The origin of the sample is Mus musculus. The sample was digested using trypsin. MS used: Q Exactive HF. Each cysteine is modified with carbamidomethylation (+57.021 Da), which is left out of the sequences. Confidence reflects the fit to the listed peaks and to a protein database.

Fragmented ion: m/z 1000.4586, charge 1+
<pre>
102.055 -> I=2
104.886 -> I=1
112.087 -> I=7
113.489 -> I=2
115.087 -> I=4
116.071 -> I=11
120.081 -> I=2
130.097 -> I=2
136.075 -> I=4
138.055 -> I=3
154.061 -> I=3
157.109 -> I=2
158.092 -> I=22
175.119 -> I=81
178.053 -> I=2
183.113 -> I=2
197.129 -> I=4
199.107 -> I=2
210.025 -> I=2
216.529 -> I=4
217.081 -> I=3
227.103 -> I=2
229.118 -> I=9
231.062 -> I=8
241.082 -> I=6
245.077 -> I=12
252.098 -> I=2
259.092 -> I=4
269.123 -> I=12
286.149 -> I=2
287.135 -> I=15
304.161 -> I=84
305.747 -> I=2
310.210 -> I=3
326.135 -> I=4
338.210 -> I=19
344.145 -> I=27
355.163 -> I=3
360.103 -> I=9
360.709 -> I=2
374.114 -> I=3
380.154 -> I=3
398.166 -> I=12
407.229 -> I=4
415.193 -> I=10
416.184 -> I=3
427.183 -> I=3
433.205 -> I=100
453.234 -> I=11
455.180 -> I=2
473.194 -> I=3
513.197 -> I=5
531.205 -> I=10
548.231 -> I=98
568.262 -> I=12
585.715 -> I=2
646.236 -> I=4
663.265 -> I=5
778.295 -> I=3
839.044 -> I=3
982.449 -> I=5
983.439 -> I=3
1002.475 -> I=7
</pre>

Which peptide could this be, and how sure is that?
[Gln->pyro-Glu]-QLLDDEER
Assignment confidence: 99%
Could also be: n/a

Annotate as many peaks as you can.
175.119 y1; 304.161 y2; 433.205 y3; 548.231 y4; 663.265 y5; 338.210 b3; 453.234 b4; 568.262 b5; 157.109 y1-18; 286.149 y2-18; 415.193 y3-18; 531.205 y4-17; 646.236 y5-17; 197.129 a2; 310.210 a3; 982.449 parent-18; 983.439 parent-17; 217.081 DE-28 internal; 229.118 LD internal; 231.062 DD internal; 241.082 EE-18 internal; 245.077 DE internal; 259.092 EE internal; 344.145 LDD internal; 360.103 DDE internal; 102.055 imm E; 112.087 imm R-17